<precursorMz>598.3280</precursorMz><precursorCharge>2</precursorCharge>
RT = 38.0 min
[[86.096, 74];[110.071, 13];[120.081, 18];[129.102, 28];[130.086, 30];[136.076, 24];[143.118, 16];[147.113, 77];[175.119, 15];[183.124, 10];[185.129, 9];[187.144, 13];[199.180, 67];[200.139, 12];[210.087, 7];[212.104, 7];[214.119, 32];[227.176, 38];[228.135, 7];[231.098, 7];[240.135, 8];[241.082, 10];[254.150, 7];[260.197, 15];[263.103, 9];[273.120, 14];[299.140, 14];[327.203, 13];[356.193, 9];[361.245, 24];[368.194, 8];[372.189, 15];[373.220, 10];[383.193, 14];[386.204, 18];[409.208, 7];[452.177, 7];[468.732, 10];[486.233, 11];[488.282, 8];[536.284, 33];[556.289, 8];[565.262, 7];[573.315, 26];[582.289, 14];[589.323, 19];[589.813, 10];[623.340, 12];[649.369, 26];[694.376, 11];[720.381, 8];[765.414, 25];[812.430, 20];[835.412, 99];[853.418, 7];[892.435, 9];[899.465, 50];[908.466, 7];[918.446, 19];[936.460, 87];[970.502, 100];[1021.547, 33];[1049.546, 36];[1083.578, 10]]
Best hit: [+26.0157]-RNYIFDTIK - medium, 70%
Peaks accounted for: Imm-L/I = 86.10, Imm-F = 120.08, y1-H2O+ = 129.10, y1-NH3+ = 130.09, Imm-Y = 136.08, y1+ = 147.11, b1+ = 183.12, y2+ = 260.20, FD internal = 263.10, y3+ = 361.25, b6-H2O++ = 409.21, b7++ = 468.73, b4-NH3+ = 556.29, b4+ = 573.32, p-H2O++ = 589.32, p-NH3++ = 589.81, y5+ = 623.34, b5+ = 720.38, b6+ = 835.41, a7+ = 908.47, b7-H2O+ = 918.45, b7+ = 936.46, a8+ = 1021.55, b8+ = 1049.55

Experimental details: The sample was prepared from Prevotella intermedia ATCC 25611 = DSM 20706. The sample: strain: ATCC 25611. The digesting enzyme was trypsin. The measurements were made on Orbitrap Fusion Lumos.